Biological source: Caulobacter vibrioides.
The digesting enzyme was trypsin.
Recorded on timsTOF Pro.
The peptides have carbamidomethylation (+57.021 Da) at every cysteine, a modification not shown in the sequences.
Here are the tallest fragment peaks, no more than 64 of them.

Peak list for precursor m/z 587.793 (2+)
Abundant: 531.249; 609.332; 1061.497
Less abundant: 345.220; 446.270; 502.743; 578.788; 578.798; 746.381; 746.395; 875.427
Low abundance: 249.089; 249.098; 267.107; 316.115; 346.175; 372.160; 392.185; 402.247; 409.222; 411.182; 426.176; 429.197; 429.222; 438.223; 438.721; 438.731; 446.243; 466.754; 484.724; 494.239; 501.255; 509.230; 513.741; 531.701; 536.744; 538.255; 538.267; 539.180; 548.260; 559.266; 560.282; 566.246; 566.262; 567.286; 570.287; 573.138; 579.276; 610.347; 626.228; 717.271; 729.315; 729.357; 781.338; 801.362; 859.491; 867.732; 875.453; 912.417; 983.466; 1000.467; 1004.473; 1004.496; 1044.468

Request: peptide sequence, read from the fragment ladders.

The precursor sits at m/z 587.793 with charge 2+, so the neutral mass is 1173.571 Da.

y ions, from the C-terminus, starting at water plus a proton (19.018):
y 345.220: +326.202 = an open gap
y 446.270: +101.050 = T
y 609.332: +163.062 = Y
y 746.395: +137.063 = H
y 875.427: +129.032 = E
y 1004.473: +129.046 = E
y 1061.497: +57.024 = G
Last y ion to whole peptide (MH+): 113.08 = L/I

For the b series, read from the N-terminus and start from a proton (1.007):
b 429.197: +428.190 = an open gap
b 566.262: +137.065 = H
b 729.315: +163.053 = Y
b 1000.467: +271.152 = an open gap
Beyond the last b ion, up to the whole peptide (MH+, less water): 156.10 = R

The complement of y 345.220 lies 170.10 from b 1000.467: maybe A + V, or G + L/I; order not shown

From these steps alone: LGEEHYT[170.10]R. L stands for leucine or isoleucine, which have the same mass.

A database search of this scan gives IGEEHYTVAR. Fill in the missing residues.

170.10 Da is VA, whose residues add up to 170.106.
The peptide's calculated mass is 1173.578 Da.

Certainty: 99%
Fragment assignments:
m/z 1061.497: y9
m/z 531.249: y9++
m/z 609.332: y5
m/z 502.743: y8++
m/z 446.270: y4
m/z 875.427: y7
m/z 746.395: y6
m/z 345.220: y3
m/z 578.788: prec-H2O++
m/z 438.721: y7++ isotope
m/z 729.315: b6
m/z 438.223: y7++
m/z 494.239: y8-NH3++
m/z 538.255: a5
m/z 1000.467: b9
m/z 1004.473: y8
m/z 566.262: b5
m/z 579.276: prec-NH3++
m/z 729.357: y6-NH3
m/z 249.098: internal-EH-H2O
m/z 411.182: b4-H2O
m/z 429.197: b4
m/z 1044.468: y9-NH3
m/z 316.115: internal-GEE
m/z 429.222: y7-H2O++
m/z 267.107: internal-EH